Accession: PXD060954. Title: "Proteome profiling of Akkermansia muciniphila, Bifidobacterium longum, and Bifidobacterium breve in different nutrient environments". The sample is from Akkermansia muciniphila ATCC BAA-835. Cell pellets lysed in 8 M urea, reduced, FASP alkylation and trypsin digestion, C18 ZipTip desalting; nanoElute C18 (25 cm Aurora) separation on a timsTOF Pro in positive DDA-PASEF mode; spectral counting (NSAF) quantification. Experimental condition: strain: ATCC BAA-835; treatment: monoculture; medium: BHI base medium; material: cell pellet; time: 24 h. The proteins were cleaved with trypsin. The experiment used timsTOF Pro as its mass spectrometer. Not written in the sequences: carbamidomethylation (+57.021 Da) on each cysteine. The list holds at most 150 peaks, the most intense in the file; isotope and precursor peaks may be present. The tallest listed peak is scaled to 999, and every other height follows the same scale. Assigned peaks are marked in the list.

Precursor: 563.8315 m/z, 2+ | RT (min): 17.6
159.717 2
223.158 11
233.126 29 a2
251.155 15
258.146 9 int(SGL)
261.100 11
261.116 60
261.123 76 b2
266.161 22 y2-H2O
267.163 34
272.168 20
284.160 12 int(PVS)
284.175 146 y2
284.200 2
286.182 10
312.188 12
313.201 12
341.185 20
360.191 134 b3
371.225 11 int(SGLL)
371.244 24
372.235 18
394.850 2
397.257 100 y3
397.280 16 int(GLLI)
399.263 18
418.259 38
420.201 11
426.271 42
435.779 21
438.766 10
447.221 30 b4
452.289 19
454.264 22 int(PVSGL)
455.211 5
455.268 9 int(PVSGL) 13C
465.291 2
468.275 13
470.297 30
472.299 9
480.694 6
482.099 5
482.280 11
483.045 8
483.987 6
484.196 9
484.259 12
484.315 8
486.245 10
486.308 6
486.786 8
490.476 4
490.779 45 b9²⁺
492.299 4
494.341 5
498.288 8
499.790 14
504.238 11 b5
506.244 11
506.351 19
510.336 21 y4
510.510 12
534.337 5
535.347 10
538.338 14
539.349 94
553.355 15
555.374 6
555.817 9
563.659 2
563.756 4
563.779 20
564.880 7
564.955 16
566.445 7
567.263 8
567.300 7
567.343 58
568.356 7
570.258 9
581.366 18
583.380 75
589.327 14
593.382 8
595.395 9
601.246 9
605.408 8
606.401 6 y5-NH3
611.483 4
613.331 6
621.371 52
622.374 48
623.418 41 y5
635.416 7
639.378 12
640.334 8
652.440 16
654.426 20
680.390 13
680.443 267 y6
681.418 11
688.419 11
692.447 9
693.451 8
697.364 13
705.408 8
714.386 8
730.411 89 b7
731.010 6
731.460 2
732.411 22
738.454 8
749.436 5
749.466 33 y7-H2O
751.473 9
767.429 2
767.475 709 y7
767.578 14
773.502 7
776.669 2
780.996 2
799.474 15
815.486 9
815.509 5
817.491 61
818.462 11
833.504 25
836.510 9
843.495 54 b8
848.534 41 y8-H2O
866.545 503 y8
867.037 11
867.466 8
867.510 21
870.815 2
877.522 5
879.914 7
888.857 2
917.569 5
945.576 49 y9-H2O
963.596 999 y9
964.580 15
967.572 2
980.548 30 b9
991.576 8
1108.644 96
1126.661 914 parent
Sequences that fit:
1. YPVSGLLIHK (confident)
Modified residues: none | Elemental formula: C54H87N13O13 | Monoisotopic mass: 1125.6546 Da | Explained intensity: 72% | Cleavages seen: 9 of 9 | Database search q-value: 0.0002 | Source protein: Glycine dehydrogenase (decarboxylating) (gcvP, B2UNH4) | Peptide ends: one end was not made by the enzyme | Order not shown by the fragments: none